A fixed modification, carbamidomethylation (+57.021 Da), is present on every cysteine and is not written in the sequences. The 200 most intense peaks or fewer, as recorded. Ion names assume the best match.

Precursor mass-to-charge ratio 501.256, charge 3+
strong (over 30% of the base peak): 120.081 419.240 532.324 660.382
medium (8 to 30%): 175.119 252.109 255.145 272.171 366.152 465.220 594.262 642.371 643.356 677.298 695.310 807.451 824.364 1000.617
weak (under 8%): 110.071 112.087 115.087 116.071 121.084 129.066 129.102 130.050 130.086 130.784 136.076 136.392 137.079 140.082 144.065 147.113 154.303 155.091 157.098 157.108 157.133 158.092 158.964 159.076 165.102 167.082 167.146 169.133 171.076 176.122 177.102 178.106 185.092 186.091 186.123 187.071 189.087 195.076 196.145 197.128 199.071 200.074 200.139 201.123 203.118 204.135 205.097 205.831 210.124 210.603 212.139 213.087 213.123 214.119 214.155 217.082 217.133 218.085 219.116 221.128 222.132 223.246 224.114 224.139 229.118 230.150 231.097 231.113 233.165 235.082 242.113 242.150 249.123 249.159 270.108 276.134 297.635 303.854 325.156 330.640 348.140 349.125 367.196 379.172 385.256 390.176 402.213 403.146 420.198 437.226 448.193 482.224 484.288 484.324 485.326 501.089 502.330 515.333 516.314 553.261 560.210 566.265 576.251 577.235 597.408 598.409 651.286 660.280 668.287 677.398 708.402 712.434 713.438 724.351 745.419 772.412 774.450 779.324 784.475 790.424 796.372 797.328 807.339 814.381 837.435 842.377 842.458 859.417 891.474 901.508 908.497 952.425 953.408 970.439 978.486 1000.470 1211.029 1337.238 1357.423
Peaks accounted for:
175.119 → y1 +R
272.171 → y2 +P
419.240 → y3 +F
210.124 → y3 2+
532.324 → y4 +L
660.382 → y5 +Q
807.451 → y6 +F
908.497 → y7 +T
252.109 → b2 +NH
366.152 → b3 +N
465.220 → b4 +V
594.262 → b5 +E
297.635 → b5 2+
695.310 → b6 +T
842.377 → b7 +F
970.439 → b8 +Q
157.108 → y1-H2O
158.092 → y1-NH3
255.145 → y2-NH3
402.213 → y3-NH3
643.356 → y5-NH3
790.424 → y6-NH3
891.474 → y7-NH3
235.082 → b2-NH3
348.140 → b3-H2O
349.125 → b3-NH3
448.193 → b4-NH3
576.251 → b5-H2O
577.235 → b5-NH3
677.298 → b6-H2O
824.364 → b7-H2O
952.425 → b8-H2O
953.408 → b8-NH3
224.114 → a2
437.226 → a4
566.265 → a5
814.381 → a7
186.123 → NV-CO internal
201.123 → VE-CO internal
213.087 → ET-H2O internal
214.119 → NV internal
214.155 → QL-CO internal
221.128 → TF-CO internal
229.118 → VE internal
231.097 → ET internal
231.113 → TF-H2O internal
242.150 → QL internal
249.123 → TF internal
276.134 → FQ internal
110.071 → immonium H
112.087 → immonium R-NH3
120.081 → immonium F
121.084 → immonium F isotope
176.122 → y1 isotope
222.132 → TF-CO internal isotope
Hits: {"NHNVETFQLFPR": "confident, 99%"}
Modified residues: none | Chemical formula: C68H100N20O19 | Monoisotopic mass: 1500.7474 Da | Intensity explained: 72% | Bonds covered: 10 of 11 | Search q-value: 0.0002 | Protein: Uncharacterized protein (NVIE_028510, A0A060HPQ8) | Species: Nitrososphaera viennensis

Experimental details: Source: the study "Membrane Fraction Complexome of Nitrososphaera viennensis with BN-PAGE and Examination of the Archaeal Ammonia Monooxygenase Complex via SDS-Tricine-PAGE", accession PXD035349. Sample from Nitrososphaera viennensis EN76. Conditions of this sample: strain: EN76; material: membrane fraction; medium: freshwater medium with ammonium chloride and pyruvate; setting: continuous bioreactor culture; extract: n-dodecyl-beta-D-maltoside solubilised membrane proteins, gel bands. Cleaved with trypsin. Tandem mass spectra were obtained on Q Exactive HF. Peaks come from MaxQuant's processed lists, in which most multiply charged fragments are given as 1+.